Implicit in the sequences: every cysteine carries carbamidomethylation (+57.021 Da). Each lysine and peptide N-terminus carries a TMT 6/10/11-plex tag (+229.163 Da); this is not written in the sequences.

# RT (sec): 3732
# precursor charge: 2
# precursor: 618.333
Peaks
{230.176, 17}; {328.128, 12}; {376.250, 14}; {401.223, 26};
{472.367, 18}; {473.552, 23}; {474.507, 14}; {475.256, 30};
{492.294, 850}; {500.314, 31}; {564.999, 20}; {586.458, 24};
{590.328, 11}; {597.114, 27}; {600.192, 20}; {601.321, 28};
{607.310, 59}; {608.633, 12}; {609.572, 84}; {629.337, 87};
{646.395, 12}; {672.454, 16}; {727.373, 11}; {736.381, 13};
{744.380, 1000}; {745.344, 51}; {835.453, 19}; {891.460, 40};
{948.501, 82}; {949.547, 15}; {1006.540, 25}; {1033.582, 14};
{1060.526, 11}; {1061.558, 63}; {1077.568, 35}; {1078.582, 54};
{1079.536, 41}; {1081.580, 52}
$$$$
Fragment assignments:
ion	m/z
y4	492.29
y5 +D	607.31
y6 +E	736.38
y7 +V	835.45
y8^2 +N	475.26
b2 +GN	401.22
b3 +V	500.31
b4 +E	629.34
b5 +D	744.38
b6 +F	891.46
b7 +G	948.50
b8 +L	1061.56
b5-17	727.37
whole tag	230.18
Best hit: GNVEDFGLR (confident, 99%)
Modified residues: only the fixed ones; Calculated monoisotopic mass: 1234.6509 Da; Matched intensity: 79%; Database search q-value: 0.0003; Protein: Mitoguardin 1 (MIGA1, Q8NAN2); Protein's organism: Homo sapiens

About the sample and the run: This sample is of Homo sapiens origin. Sample conditions: fraction: 18. Digest: trypsin. The measurements used Orbitrap Fusion Lumos as the mass spectrometer and CID for fragmentation.